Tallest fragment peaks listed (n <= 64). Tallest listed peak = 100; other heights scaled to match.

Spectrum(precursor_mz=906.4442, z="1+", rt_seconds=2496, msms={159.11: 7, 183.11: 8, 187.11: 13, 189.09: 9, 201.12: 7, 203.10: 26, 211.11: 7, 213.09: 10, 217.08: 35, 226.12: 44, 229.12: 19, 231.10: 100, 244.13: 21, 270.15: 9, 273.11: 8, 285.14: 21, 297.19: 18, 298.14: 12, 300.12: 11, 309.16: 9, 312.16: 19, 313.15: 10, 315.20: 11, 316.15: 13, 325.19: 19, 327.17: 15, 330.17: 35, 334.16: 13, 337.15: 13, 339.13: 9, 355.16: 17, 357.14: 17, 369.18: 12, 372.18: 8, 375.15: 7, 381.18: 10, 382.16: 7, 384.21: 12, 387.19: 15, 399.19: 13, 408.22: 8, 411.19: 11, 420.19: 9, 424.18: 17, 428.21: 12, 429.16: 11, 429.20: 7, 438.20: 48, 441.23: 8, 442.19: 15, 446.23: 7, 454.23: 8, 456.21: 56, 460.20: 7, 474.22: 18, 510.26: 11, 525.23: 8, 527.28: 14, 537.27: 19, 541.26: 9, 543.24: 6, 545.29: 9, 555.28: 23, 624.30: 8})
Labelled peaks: {"b2": 231.10, "b5-H2O": 456.21, "internal-VGS-H2O": 226.12, "b3": 330.17, "a2": 203.10, "b6-H2O": 555.28, "internal-VGS": 244.13, "y2-H2O": 229.12, "b5": 474.22, "b4": 387.19, "y3-H2O": 316.15, "y3": 334.16, "b4-H2O": 369.18, "a5": 446.23}
Top candidate: TEVGSVSEV
Conf.: 0.99
Next best: none
Chemical formula: C37H63N9O17 | Monoisotopic mass: 905.4342 Da | Mass error: +3.0 ppm | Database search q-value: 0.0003 | Protein match: Band 4.1-like protein 2 (EPB41L2, O43491) | Location: 3-11 | Species: Homo sapiens | Stretches of unproven order: T1-E2, S7-V9

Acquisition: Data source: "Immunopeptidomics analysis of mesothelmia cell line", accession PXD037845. The sample comes from Homo sapiens. Take into account that no protease digestion was applied to these peptides. Instrument for these spectra: Orbitrap Fusion.